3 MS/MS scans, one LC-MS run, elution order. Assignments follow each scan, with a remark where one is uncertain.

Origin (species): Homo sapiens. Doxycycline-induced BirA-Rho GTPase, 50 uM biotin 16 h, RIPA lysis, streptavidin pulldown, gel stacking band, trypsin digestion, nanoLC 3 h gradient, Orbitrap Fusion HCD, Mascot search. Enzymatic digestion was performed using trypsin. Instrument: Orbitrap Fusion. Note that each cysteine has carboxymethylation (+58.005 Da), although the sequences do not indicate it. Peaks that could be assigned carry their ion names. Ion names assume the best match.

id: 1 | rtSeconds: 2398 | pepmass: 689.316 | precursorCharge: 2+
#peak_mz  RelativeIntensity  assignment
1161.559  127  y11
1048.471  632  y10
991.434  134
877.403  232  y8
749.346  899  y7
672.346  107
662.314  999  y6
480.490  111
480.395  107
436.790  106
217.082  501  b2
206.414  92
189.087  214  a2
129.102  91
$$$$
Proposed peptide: SELGNQSPS(fo)TSSR 0.25 / SELGNQSPSTS(fo)SR 0.25 / SELGNQSPSTSS(fo)R 0.25 / SELGNQSPST(fo)SSR 0.10
The fragments leave the site open.
From protein: Torsin-1A-interacting protein 1 (TOR1AIP1, Q5JTV8) | Observed mass: 1376.617 Da

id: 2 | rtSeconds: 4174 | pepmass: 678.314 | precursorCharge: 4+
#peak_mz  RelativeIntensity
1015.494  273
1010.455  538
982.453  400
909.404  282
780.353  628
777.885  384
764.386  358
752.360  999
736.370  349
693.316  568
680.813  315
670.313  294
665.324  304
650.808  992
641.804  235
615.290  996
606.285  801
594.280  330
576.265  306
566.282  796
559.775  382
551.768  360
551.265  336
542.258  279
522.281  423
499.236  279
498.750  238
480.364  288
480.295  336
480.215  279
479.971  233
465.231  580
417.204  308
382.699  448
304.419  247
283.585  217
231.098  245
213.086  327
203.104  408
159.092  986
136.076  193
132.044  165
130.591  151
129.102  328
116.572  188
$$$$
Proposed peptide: unassigned
Observed mass: 2709.227 Da

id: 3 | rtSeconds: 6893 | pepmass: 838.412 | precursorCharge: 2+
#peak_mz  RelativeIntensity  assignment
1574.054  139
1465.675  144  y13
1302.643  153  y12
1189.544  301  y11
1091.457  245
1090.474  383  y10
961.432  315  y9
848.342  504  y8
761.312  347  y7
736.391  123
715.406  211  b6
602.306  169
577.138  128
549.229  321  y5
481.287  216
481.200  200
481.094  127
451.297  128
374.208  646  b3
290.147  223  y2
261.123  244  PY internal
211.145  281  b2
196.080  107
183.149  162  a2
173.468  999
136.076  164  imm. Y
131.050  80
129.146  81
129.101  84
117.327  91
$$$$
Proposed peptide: LPYLVELSPDGSDS(fo)R 0.85
Bond coverage: 9 of 14 | Observed mass: 1674.809 Da | Stretches of unproven order: L1-P2, P9-D10, G11-D13, S14-R15